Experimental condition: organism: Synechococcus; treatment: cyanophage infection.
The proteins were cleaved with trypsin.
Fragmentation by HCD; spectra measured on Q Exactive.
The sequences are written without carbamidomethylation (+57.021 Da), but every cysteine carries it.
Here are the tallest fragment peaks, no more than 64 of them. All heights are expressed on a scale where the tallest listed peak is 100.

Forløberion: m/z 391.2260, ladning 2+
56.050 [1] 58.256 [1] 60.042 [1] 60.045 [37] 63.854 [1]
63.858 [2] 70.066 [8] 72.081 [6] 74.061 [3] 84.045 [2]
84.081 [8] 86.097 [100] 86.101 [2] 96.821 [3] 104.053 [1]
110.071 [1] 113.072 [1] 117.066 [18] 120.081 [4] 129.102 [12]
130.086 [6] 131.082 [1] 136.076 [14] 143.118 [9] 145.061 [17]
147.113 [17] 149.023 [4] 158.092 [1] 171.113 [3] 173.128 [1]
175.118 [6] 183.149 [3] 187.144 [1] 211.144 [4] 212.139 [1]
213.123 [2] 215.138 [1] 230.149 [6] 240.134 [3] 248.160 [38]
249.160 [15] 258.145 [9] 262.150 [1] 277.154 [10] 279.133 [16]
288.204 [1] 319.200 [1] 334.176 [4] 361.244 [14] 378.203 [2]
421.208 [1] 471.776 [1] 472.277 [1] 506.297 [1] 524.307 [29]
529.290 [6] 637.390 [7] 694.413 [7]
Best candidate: SGLYITK 99%
Formula: C36H60N8O11 | Error: -0.9 ppm | Intensity explained: 82% | Cleavages seen: 6 of 6 | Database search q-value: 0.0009 | Order not fixed by the main ion series: none
What each peak is:
y1: 147.113
y2: 248.160
y3: 361.244
y4: 524.307
y5: 637.390
y5++: 319.200
y6: 694.413
b2: 145.061
b3: 258.145
b4: 421.208
y1-H2O: 129.102
y1-NH3: 130.086
y4-H2O: 506.297
b3-H2O: 240.134
a1: 60.045
a2: 117.066
a3: 230.149
int. GL-CO: 143.118
int. GL: 171.113
int. IT-CO: 187.144
int. IT: 215.138
int. LY-CO: 249.160
int. LY: 277.154
int. GLY: 334.176
int. YIT: 378.203
immonium T: 74.061
immonium K-NH3: 84.081
immonium L/I: 86.097
immonium Y: 136.076